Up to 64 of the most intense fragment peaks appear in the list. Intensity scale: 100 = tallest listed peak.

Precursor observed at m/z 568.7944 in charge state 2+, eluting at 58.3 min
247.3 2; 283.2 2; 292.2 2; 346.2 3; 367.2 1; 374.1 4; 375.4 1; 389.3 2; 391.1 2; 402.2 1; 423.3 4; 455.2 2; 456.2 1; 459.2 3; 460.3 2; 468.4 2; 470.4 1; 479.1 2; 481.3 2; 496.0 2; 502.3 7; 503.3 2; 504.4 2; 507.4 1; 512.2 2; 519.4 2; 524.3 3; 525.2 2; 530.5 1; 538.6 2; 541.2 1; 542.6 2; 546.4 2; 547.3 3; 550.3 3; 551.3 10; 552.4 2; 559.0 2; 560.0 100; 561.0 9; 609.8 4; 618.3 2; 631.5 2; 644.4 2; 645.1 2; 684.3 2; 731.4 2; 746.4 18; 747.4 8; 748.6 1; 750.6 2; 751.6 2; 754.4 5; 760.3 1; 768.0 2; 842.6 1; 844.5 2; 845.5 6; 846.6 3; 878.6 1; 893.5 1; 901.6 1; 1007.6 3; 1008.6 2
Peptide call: QYVN[Deamidated]ELLEK
Estimated probability: 98%
Lower-ranked matches: none close
Calculated mass: 1135.5761 Da; Precursor mass error: -1.6 ppm; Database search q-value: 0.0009; Source protein: Glutamate--tRNA ligase (gltX, A0A7V9Z9Y7); Location: 94-102; Organism: Thermaerobacillus caldiproteolyticus
Ions assigned:
b2: 292.2
b3-NH3: 374.1
b3: 391.1
y7 2+: 423.3
y4: 502.3
y4 isotope: 503.3
precursor-H2O 2+: 560.0
b5-NH3: 618.3
y5: 631.5
b6-NH3: 731.4
y6: 746.4
y6 isotope: 747.4
y7: 845.5
y7 isotope: 846.6

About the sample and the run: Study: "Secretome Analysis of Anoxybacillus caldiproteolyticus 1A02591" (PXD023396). Taxonomy: Thermaerobacillus caldiproteolyticus. Experimental condition: strain: 1A02591; material: culture supernatant (secretome); medium: casein medium (0.3% casein, 0.2% yeast extract, artificial seawater, pH 7.5); time: 12 h growth at 55°C; extract: TCA/acetone precipitated proteins, trypsin digest; genome: JAEILW000000000. Digestion enzyme: trypsin. The mass spectrometer used was LTQ Orbitrap Elite, with CID as the fragmentation method. Fragments were measured at unit resolution, so match them within 0.5 m/z.